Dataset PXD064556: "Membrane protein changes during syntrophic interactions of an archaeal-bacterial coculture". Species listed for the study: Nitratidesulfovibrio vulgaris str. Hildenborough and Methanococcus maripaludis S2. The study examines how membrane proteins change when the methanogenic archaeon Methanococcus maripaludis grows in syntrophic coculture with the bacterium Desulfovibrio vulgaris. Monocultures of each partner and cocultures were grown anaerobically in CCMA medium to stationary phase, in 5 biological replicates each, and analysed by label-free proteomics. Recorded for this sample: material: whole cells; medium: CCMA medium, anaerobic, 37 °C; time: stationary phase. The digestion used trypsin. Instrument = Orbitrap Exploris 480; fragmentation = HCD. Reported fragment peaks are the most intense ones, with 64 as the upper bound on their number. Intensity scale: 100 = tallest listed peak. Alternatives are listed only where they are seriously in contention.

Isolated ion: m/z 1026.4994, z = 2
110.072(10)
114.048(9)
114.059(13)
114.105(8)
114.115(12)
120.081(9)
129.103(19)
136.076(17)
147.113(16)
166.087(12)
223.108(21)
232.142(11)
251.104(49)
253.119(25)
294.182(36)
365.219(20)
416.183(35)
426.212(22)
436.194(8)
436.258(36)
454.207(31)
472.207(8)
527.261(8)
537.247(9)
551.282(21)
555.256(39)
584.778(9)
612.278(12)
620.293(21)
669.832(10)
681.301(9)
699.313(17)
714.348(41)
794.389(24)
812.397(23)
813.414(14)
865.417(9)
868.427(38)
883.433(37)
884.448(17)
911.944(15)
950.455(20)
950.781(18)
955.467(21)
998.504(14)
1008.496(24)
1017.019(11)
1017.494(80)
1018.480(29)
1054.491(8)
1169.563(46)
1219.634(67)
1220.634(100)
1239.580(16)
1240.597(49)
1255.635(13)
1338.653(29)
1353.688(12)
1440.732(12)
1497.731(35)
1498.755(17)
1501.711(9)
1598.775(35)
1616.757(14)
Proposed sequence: AASSHTGSLAGNNAVYDAAFK
P(correct): 99%
Modified residues: none | Calculated monoisotopic mass: 2050.9708 Da | Error: +6.5 ppm | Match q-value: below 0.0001 | Protein's organism: Methanococcus maripaludis | Order not shown by the fragments: G11-N12
Identified fragments: 110.072 H immonium; 120.081 F immonium; 129.103 y1-H2O; 136.076 Y immonium; 147.113 y1; 294.182 y2; 365.219 y3; 426.212 a5; 436.194 b5-H2O; 436.258 y4; 454.207 b5; 527.261 a6; 537.247 b6-H2O; 551.282 y5; 555.256 b6; 584.778 b13²⁺; 612.278 b7; 620.293 b14²⁺; 669.832 b15²⁺; 681.301 b8-H2O; 699.313 b8; 714.348 y6; 794.389 b9-H2O; 812.397 b9; 813.414 y7; 865.417 b10-H2O; 868.427 y17²⁺; 883.433 b10; 884.448 y8; 911.944 y18²⁺; 955.467 y19²⁺; 998.504 y9; 1017.494 precursor-H2O²⁺; 1054.491 b12; 1169.563 y11; 1239.580 b14; 1240.597 y12; 1338.653 b15; 1353.688 y13; 1440.732 y14; 1497.731 y15; 1501.711 b16; 1598.775 y16; 1616.757 b17